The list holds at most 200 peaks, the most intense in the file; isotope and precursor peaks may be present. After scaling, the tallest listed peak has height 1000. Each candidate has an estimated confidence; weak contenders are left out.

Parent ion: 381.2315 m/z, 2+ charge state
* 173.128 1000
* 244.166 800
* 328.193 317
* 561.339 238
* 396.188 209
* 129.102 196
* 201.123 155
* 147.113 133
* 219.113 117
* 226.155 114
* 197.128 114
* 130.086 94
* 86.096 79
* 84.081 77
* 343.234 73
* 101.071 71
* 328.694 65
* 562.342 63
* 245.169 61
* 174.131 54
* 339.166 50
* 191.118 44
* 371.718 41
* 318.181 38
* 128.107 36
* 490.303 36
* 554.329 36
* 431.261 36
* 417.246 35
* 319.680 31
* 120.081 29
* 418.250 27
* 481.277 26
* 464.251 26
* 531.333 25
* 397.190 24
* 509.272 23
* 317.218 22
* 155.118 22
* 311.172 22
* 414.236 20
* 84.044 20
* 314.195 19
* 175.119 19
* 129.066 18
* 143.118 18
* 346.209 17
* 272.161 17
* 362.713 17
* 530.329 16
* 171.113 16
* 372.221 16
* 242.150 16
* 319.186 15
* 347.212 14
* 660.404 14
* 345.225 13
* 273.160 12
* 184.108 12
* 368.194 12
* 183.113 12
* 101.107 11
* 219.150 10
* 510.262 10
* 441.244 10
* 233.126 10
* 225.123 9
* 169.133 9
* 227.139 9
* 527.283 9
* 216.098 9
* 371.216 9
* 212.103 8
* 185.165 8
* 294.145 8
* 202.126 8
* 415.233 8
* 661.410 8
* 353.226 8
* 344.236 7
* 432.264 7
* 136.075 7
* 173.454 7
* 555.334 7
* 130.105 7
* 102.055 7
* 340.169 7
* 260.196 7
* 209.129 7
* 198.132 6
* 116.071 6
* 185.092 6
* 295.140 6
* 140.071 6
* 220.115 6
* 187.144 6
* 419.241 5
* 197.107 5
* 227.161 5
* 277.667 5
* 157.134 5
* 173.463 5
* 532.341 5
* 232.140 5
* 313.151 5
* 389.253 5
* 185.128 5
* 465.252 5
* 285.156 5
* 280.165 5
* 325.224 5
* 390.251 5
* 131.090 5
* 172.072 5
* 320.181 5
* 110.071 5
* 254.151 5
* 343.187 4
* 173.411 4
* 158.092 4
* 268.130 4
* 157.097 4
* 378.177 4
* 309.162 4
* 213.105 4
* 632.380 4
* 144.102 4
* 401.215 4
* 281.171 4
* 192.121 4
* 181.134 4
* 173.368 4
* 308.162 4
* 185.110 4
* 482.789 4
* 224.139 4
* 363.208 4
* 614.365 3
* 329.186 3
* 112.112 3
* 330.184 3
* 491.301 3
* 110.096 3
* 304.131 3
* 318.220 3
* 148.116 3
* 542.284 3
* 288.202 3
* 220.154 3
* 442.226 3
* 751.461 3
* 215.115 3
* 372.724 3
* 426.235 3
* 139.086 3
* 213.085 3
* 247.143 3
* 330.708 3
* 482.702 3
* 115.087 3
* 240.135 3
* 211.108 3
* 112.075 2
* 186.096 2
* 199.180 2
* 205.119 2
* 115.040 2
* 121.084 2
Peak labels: y(1) (147.11); y(2) (244.17); y(3) (343.23); y(4) (490.30); y(5) (561.34); y(6) (660.40); y(6)²⁺ (330.71); b(2) (201.12); b(3) (272.16); y(1)-H2O (129.10); y(1)-NH3 (130.09); y(2)-H2O (226.16); y(2)-NH3 (227.14); y(3)-H2O (325.22); b(2)-H2O (183.11); b(3)-H2O (254.15); b(4)-H2O (401.22); a(2) (173.13); internal-VA-CO (143.12); internal-VP-CO (169.13); internal-VA (171.11); internal-AF-CO (191.12); internal-VP (197.13); internal-AF (219.11); internal-FV-CO (219.15); internal-FV (247.14); internal-VAF (318.18); internal-AFVP (415.23); immonium K-NH3 (84.08); immonium K (101.11); immonium F (120.08); immonium F M+1 (121.08); y(1)-H2O M+1 (130.11); y(1)-NH3 M+1 (131.09); y(1) M+1 (148.12); internal-AF-CO M+1 (192.12); internal-VP M+1 (198.13); b(2) M+1 (202.13); internal-AF M+1 (220.12); internal-FV-CO M+1 (220.15); y(2)-H2O M+1 (227.16); y(2) M+1 (245.17); internal-VAF M+1 (319.19); y(3) M+1 (344.24); y(5) M+1 (562.34); y(6) M+1 (661.41)
Best match: TVAFVPK
Match probability: 0.99
Mods: none
Formula: C37H60N8O9
Bonds covered: 6 of 6
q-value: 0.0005
Measured neutral mass: 760.448 Da
Order taken from the database: none

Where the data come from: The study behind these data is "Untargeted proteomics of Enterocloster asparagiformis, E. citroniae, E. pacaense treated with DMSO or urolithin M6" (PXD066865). The sample: material: cell lysate; treatment: vehicle (DMSO); time: 4 h. Digestion of the proteins employed trypsin. MS instrument: Orbitrap Fusion.